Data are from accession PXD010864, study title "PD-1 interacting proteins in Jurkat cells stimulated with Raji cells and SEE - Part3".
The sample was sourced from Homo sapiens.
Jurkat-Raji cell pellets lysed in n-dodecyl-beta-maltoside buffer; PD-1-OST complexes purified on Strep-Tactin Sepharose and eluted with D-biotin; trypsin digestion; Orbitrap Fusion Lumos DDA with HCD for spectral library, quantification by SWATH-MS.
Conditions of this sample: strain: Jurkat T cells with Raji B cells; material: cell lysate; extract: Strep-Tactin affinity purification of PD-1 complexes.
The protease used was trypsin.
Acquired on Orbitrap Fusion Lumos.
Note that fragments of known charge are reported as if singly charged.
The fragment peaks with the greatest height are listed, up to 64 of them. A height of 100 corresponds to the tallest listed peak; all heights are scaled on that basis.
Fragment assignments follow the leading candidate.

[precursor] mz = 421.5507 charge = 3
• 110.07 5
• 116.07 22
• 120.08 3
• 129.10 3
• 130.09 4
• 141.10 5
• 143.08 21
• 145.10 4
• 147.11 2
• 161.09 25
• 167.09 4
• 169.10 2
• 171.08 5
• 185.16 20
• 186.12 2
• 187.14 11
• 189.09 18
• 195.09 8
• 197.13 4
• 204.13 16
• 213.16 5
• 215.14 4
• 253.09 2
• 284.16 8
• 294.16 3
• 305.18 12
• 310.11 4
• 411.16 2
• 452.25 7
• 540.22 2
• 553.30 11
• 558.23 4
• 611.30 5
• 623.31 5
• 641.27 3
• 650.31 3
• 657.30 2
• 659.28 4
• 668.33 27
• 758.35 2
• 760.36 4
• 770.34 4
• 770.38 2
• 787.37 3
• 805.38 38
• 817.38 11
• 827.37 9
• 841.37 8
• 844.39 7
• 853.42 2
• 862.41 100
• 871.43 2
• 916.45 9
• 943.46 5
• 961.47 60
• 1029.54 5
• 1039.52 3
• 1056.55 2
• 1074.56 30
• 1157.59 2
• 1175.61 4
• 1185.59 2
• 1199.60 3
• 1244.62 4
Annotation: -
Candidates: no peptide assigned